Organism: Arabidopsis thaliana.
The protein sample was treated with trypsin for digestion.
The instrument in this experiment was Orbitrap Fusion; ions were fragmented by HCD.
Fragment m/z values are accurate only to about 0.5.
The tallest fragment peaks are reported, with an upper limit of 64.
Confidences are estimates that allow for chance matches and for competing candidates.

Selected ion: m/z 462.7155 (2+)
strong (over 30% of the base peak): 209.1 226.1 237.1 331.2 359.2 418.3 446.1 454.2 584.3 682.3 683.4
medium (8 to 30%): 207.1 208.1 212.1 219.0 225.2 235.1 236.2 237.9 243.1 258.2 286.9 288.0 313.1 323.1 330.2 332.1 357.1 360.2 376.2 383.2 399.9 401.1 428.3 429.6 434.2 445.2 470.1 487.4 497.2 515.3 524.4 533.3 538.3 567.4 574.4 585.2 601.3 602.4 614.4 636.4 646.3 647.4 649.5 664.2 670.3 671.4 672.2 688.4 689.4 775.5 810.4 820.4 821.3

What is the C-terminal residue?
Methionine, M.

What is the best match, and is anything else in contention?
NKPGGFSSM (confidence 99%)

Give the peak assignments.
225.2 = b2-H2O, 226.1 = b2-NH3, 237.1 = y2, 243.1 = b2, 323.1 = b3-NH3, 584.3 = b6-NH3, 585.2 = y6, 601.3 = b6, 670.3 = b7-H2O, 671.4 = b7-NH3, 682.3 = y7, 683.4 = y7 isotope, 688.4 = b7, 810.4 = y8